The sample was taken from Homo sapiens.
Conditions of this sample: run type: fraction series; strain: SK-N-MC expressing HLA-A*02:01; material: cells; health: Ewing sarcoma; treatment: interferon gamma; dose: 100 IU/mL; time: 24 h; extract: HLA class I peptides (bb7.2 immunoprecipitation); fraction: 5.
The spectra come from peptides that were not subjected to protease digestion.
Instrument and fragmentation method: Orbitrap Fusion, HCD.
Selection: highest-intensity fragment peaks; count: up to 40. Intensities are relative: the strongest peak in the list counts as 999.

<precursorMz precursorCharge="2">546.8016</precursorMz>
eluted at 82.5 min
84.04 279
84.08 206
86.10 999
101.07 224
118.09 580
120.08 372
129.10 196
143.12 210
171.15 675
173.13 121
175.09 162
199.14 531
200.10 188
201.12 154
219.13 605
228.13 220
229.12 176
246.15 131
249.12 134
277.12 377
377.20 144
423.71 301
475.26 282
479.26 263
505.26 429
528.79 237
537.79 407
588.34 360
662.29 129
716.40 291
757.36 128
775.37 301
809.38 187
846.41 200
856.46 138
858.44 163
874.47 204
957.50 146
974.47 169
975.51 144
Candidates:
#1 VVFEIQGTTV, 0.99
Mods: none | Calculated monoisotopic mass: 1091.5863 Da | Precursor mass error: +2.2 ppm | Matched intensity: 67% | Bond coverage: 6 of 9 | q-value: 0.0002
Fragment ions: 84.04 (immonium E-H2O), 86.10 (immonium L/I), 101.07 (immonium Q), 118.09 (y1+), 120.08 (immonium F), 171.15 (a2+), 199.14 (b2+), 201.12 (y2-H2O+), 219.13 (y2+), 249.12 (internal FE-CO), 277.12 (internal FE), 377.20 (y4+), 475.26 (b4+), 505.26 (y5+), 537.79 (p-H2O++), 588.34 (b5+), 716.40 (b6+), 856.46 (b8-H2O+), 874.47 (b8+), 957.50 (b9-H2O+), 975.51 (b9+)